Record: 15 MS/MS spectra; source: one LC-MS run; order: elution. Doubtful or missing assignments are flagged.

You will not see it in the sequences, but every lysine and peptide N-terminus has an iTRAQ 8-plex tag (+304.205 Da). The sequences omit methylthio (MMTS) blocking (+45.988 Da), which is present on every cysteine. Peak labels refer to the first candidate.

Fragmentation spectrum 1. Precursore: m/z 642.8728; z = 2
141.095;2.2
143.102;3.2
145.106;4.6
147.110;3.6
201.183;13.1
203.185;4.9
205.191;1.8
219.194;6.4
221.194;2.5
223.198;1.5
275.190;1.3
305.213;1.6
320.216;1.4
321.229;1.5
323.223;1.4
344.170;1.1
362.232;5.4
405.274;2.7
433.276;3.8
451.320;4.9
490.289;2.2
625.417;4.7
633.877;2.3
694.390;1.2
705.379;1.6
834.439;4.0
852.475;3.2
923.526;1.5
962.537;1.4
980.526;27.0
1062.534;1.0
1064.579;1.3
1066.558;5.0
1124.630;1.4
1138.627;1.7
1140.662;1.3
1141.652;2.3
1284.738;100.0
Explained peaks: y1 at 451.320, y5 at 852.475, y6 at 923.526, b1 at 362.232, b2 at 433.276, b3 at 490.289, b5 at 705.379, b6 at 834.439, a2 at 405.274, prec-H2O²⁺ at 633.877, prec at 1284.738, tag ion at 305.213
Matches:
#1 GAGTNEK: high
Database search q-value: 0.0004
From protein: Annexin A5 (ANXA5, P08758)
Taxon: Homo sapiens

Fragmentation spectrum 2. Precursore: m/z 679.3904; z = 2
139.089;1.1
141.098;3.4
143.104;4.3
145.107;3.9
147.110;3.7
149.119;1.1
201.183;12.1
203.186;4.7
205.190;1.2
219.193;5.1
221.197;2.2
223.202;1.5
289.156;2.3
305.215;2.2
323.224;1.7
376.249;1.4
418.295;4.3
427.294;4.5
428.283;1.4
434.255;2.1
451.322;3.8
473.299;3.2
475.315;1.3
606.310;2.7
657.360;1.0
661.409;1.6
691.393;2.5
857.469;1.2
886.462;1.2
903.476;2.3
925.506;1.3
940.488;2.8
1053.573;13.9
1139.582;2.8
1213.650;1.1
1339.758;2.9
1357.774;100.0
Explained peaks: y1 at 451.322, b1 at 434.255, b3 at 606.310, prec at 1357.774, tag ion at 305.215
Matches:
#1 EGDLSTK: low
#2 LGTDESK: very low

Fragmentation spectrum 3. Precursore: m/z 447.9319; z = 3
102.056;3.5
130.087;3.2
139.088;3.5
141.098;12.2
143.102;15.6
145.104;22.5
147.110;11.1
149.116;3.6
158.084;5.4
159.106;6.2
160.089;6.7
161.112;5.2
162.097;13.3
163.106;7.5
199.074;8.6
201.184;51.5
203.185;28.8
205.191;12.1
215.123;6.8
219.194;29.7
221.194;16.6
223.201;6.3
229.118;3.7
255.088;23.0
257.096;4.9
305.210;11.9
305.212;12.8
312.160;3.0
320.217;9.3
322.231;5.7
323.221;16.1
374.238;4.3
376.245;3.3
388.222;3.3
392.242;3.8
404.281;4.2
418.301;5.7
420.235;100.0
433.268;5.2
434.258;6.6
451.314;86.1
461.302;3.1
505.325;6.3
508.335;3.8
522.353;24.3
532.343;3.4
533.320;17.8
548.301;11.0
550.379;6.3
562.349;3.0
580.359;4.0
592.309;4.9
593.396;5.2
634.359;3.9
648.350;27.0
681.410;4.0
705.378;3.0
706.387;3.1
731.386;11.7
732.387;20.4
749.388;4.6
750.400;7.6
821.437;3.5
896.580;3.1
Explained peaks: y1 at 451.314, y2 at 522.353, y3 at 593.396, b1 at 420.235, b2 at 533.320, b3 at 648.350, b4 at 749.388, b4-H2O at 731.386, a1 at 392.242, a2 at 505.325, tag ion at 305.210
Matches:
#1 DIDTAAK: very high
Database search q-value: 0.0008

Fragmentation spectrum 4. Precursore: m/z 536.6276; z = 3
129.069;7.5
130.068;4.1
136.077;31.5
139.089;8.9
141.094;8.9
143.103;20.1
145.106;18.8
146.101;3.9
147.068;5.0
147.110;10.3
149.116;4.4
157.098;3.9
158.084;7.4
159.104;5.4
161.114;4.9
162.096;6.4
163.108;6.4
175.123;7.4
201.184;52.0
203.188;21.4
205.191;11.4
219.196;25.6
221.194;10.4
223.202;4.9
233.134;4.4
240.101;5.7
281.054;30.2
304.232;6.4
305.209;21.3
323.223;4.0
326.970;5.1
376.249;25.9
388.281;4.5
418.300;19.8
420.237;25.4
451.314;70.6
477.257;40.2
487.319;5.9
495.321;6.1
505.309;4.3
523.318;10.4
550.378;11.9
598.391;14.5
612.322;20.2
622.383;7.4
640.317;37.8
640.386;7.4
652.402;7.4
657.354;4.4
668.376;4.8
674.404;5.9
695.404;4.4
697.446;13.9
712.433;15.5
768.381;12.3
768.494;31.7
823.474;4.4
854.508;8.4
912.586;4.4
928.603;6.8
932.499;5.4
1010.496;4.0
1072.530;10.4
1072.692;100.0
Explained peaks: y1 at 451.314, y2 at 598.391, y3 at 712.433, b1 at 420.237, b2 at 477.257, b3 at 640.317, b4 at 768.381, b6 at 1010.496, y3-NH3 at 695.404, y4-NH3 at 823.474, a3 at 612.322, Imm-Y at 136.077, tag ion at 305.209
Matches:
#1 DGYQQNFK: very high
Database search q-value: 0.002
From protein: Caprin-1 (CAPRIN1, Q14444)
Taxon: Homo sapiens

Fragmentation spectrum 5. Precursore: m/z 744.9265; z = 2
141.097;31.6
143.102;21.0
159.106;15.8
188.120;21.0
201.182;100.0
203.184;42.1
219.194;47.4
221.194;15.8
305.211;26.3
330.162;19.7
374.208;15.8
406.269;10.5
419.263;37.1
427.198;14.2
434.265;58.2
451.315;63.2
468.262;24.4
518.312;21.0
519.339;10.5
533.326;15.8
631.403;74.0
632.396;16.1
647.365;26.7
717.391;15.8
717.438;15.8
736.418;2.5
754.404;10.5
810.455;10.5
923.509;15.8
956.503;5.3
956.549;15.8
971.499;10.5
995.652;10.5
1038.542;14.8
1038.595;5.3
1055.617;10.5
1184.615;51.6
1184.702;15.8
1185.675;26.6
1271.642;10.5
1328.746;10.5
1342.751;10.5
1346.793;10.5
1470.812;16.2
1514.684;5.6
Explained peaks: y1 at 451.315, y5 at 956.549, y6 at 1055.617, b2 at 533.326, b3 at 647.365, b5 at 923.509, b6 at 1038.542, y6-NH3 at 1038.595, prec-NH3²⁺ at 736.418, tag ion at 305.211
Matches:
#1 EVNYIDK: very high
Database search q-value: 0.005
From protein: Quinone oxidoreductase (CRYZ, Q08257)
Taxon: Homo sapiens

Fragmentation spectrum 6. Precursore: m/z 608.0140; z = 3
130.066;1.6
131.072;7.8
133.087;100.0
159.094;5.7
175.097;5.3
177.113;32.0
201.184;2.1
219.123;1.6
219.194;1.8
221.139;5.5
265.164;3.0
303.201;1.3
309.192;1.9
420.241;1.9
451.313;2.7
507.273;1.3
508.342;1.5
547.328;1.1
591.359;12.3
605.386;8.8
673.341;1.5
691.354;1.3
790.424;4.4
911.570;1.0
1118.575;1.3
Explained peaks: y1 at 451.313, y2 at 508.342, y3 at 605.386, y3²⁺ at 303.201, b1 at 420.241, b2 at 507.273, b4 at 691.354, b5 at 790.424, b8 at 1118.575, b4-H2O at 673.341, Imm-W at 159.094
Matches:
#1 DSPSVWAAVPGK: very high
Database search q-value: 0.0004
From protein: Profilin-1 (PFN1, P07737)
Taxon: Homo sapiens

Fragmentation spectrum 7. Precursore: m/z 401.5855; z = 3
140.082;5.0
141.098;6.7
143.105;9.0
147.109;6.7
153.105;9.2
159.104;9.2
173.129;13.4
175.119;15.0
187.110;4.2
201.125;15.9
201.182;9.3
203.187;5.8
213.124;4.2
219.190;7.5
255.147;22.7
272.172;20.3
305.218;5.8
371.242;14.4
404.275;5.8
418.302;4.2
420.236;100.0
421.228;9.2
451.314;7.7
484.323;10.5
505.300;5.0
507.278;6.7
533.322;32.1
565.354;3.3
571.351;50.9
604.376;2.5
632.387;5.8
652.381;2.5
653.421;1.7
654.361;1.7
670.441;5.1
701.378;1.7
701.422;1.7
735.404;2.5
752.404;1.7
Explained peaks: y1 at 175.119, y2 at 272.172, y3 at 371.242, y4 at 484.323, y5 at 571.351, b1 at 420.236, b2 at 533.322, b3 at 632.387, y2-NH3 at 255.147, b4-H2O at 701.422, int(SL-CO) at 173.129, int(SL) at 201.125
Matches:
#1 DIVSLVPR: very high
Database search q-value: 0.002
From protein: Fatty acid CoA ligase Acsl3 (ACSL3, O95573)
Taxon: Homo sapiens

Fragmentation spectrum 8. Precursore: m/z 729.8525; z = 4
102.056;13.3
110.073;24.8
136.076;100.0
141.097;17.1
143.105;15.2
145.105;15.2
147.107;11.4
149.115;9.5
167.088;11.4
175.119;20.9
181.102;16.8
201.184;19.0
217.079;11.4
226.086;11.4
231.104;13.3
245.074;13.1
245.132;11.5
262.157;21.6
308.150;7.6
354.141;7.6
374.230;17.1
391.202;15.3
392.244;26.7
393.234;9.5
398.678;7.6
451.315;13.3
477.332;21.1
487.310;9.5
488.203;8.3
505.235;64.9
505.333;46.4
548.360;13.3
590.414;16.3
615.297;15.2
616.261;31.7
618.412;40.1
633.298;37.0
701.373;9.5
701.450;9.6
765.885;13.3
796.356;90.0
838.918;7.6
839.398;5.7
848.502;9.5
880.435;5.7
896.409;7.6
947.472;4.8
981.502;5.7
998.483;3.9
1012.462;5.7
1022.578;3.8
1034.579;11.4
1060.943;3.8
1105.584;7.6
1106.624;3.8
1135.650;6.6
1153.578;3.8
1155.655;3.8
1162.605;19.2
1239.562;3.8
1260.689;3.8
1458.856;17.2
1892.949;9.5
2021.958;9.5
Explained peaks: y1 at 175.119, y4 at 505.235, y5 at 633.298, y6 at 796.356, y6²⁺ at 398.678, b1 at 392.244, b2 at 505.333, b3 at 618.412, b5 at 848.502, b7 at 1034.579, b8 at 1105.584, b9 at 1162.605, b13²⁺ at 838.918, b15 at 1892.949, b16 at 2021.958, y4-NH3 at 488.203, y5-H2O at 615.297, y5-NH3 at 616.261, y5-H2O²⁺ at 308.150, b2-H2O at 487.310, b4-H2O at 701.450, b14-H2O²⁺ at 880.435, a2 at 477.332, a3 at 590.414, Imm-E at 102.056, Imm-H at 110.073, Imm-Y at 136.076
Matches:
#1 SLLTEADAGHTEFTDEVYQNESR: very high
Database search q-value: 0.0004
From protein: Myoferlin (MYOF, Q9NZM1)
Taxon: Homo sapiens

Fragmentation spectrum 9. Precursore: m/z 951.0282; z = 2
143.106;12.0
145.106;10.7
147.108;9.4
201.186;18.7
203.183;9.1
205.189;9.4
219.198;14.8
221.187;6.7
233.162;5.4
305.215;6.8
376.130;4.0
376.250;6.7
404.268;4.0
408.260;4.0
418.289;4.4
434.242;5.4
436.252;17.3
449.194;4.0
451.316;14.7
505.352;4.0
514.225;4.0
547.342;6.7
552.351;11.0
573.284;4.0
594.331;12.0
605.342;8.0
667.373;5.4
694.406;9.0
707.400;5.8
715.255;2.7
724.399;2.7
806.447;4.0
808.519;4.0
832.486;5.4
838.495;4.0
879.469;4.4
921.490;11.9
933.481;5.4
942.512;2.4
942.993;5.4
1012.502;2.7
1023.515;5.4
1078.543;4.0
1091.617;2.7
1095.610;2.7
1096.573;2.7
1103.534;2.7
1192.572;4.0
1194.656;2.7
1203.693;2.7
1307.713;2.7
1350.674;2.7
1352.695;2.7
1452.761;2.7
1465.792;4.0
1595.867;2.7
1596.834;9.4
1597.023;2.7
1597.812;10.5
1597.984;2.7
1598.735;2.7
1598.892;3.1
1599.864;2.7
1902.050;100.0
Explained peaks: y1 at 451.316, y8 at 1194.656, y9 at 1307.713, y11 at 1465.792, b1 at 436.252, b3 at 594.331, b4 at 707.400, b6 at 921.490, y7-NH3 at 1078.543, y11-H2O²⁺ at 724.399, a1 at 408.260, prec-NH3²⁺ at 942.512
Matches:
#1 MTGLVDEAIDTK: high
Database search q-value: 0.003
From protein: Vinculin (VCL, P18206)
Taxon: Homo sapiens

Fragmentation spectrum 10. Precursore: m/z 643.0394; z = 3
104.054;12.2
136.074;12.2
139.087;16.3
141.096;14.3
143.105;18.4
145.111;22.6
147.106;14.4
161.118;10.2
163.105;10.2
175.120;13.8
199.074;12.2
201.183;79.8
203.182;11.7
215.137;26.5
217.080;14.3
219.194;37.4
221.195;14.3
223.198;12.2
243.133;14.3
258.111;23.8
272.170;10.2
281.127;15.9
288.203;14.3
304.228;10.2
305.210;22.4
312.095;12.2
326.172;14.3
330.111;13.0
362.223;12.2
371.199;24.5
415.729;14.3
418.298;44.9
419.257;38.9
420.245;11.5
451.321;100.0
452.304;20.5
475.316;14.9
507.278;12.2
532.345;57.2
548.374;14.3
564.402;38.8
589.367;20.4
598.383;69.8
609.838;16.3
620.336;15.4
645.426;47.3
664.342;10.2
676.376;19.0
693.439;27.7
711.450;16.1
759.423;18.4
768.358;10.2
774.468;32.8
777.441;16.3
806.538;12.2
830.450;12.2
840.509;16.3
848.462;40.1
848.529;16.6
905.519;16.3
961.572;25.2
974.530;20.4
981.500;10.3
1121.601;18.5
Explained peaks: y1 at 451.321, y2 at 564.402, y3 at 693.439, y4 at 806.538, b1 at 419.257, b2 at 532.345, b3 at 645.426, b4 at 774.468, b5 at 905.519, b7 at 1121.601, b6-H2O at 974.530, Imm-M at 104.054
Matches:
#1 NLIEMSELEIK: very high
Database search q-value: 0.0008
From protein: Sorting nexin-5 (SNX5, Q9Y5X3)
Taxon: Homo sapiens

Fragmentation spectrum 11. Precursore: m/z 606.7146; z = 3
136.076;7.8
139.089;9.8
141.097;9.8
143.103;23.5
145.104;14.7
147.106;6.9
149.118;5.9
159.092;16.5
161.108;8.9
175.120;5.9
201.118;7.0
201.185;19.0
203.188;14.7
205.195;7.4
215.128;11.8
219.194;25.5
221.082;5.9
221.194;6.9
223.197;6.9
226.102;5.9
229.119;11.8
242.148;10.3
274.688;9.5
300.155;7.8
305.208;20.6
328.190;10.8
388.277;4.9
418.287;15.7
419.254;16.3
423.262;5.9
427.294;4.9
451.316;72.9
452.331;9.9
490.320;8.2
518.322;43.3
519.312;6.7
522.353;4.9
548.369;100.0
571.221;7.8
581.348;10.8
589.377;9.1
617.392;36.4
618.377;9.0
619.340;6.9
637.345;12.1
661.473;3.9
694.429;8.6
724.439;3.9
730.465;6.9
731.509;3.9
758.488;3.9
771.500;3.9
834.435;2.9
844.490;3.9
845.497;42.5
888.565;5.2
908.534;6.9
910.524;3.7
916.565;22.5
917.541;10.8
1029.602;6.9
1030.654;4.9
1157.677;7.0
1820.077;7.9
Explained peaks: y1 at 451.316, y2 at 548.369, y2²⁺ at 274.688, b1 at 419.254, b2 at 518.322, b3 at 617.392, b5 at 845.497, b8 at 1157.677, y4-H2O at 771.500, int(LD) at 229.119, int(LQ) at 242.148, int(LDA) at 300.155
Matches:
#1 NVVLDALQLPK: very high
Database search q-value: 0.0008
From protein: F-box/LRR-repeat protein 18 (FBXL18, Q96ME1)
Taxon: Homo sapiens

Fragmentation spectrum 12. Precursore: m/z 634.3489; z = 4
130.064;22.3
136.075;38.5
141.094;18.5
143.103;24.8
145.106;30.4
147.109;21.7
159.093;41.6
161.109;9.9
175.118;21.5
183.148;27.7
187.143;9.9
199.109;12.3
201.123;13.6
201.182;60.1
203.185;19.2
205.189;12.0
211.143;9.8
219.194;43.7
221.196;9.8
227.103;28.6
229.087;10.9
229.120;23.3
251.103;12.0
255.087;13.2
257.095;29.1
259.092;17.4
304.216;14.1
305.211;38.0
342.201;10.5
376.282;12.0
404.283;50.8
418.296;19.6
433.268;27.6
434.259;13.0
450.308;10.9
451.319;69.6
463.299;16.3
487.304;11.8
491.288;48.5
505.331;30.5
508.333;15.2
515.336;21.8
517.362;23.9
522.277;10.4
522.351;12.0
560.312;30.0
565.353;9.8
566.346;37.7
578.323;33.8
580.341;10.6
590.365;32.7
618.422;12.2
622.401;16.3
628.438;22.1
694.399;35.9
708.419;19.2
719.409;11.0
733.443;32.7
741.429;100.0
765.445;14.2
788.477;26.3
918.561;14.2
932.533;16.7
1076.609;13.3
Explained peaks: y1 at 451.319, y2 at 566.346, y4 at 694.399, y5 at 765.445, b1 at 491.288, b2 at 590.365, b6-H2O at 932.533, a1 at 463.299, int(LLD) at 342.201, Imm-Y at 136.075, Imm-W at 159.093, tag ion at 305.211
Matches:
#1 WVTTASLLDYDTVAGADK: high
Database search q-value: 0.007
From protein: Splicing factor 3B subunit 3 (SF3B3, Q15393)
Taxon: Homo sapiens

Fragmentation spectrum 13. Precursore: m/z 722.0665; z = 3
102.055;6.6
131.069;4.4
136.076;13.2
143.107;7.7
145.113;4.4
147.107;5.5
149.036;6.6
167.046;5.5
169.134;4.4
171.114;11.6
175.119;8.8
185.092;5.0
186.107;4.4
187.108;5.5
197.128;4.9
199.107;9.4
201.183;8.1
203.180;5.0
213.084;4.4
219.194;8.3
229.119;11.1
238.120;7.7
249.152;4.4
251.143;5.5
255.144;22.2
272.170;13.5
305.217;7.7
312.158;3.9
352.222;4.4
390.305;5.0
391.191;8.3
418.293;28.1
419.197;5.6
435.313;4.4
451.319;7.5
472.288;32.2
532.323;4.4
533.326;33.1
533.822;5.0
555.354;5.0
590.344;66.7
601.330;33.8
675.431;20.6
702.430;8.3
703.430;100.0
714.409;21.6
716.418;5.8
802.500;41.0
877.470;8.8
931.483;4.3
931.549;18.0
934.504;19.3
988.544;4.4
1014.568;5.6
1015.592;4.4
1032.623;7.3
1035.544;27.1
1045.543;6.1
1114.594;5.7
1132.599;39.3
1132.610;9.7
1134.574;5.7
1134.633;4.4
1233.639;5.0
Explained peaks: y1 at 175.119, y2 at 272.170, y4 at 472.288, y5 at 601.330, y6 at 714.409, y7 at 877.470, y8 at 934.504, y9 at 1035.544, y10 at 1132.599, y11 at 1233.639, b1 at 418.293, b2 at 533.326, b3 at 590.344, b4 at 703.430, b5 at 802.500, b6 at 931.549, y2-NH3 at 255.144, y10-H2O at 1114.594, b7-H2O at 1014.568, a1 at 390.305, a4 at 675.431, int(GL) at 171.114, int(TP) at 199.107, int(VE) at 229.119, Imm-E at 102.055, Imm-Y at 136.076
Matches:
#1 LDGLVETPTGYIESLPR: very high
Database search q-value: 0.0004
From protein: Nucleosome assembly protein 1-like 1 (NAP1L1, P55209)
Taxon: Homo sapiens

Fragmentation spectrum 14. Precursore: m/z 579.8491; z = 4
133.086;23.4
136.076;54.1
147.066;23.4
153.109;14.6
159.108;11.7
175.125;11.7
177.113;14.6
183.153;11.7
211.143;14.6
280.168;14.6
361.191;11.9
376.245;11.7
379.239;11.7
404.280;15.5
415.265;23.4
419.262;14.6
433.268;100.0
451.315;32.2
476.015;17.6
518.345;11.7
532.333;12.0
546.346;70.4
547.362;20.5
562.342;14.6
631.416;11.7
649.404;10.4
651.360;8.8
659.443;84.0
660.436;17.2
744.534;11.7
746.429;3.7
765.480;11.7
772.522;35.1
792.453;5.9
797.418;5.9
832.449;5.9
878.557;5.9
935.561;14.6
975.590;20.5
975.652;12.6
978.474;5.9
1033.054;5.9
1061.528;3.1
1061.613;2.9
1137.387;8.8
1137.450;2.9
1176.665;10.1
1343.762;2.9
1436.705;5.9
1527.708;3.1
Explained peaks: y1 at 451.315, y4 at 765.480, y5 at 878.557, y6 at 975.590, b1 at 433.268, b2 at 546.346, b3 at 659.443, b4 at 772.522, y2-NH3 at 562.342, y3-H2O at 660.436, b8-H2O at 1176.665, int(PL) at 211.143, Imm-Y at 136.076
Matches:
#1 QILLYSATFPLSVQK: very high
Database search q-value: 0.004
From protein: Probable ATP-dependent RNA helicase DDX6 (DDX6, P26196)
Taxon: Homo sapiens

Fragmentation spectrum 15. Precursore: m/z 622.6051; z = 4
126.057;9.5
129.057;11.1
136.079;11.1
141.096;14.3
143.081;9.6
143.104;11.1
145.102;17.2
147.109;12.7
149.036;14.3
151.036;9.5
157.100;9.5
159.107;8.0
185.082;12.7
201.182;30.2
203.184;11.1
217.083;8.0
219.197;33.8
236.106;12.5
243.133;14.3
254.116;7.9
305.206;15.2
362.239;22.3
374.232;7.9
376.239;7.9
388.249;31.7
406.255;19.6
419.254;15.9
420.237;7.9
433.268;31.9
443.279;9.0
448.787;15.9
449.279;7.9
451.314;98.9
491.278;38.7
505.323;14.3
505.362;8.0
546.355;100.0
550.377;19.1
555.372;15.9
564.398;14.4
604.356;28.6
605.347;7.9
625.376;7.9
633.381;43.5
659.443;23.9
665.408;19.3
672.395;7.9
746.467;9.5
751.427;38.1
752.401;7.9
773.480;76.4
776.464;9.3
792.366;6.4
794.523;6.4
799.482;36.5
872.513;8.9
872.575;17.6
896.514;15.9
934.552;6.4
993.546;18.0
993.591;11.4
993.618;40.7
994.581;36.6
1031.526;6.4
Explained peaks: y1 at 451.314, y2 at 564.398, b1 at 406.255, b2 at 505.323, b3 at 633.381, b4 at 746.467, b6 at 934.552
Matches:
#1 TVQLTSSELESTLETLK: high
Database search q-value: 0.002
From protein: Leucine-rich PPR motif-containing protein, mitochondrial (LRPPRC, P42704)
Taxon: Homo sapiens

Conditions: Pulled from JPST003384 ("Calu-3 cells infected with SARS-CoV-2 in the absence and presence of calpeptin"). The material is from Homo sapiens. Cell lysate proteins digested and fractionated (apparently cation exchange, CEX fractions); 85 min LC gradient on a TripleTOF 5600. Recorded for this sample: strain: Calu-3; material: cells. Proteins were subjected to digestion with trypsin. Instrument = TripleTOF 5600.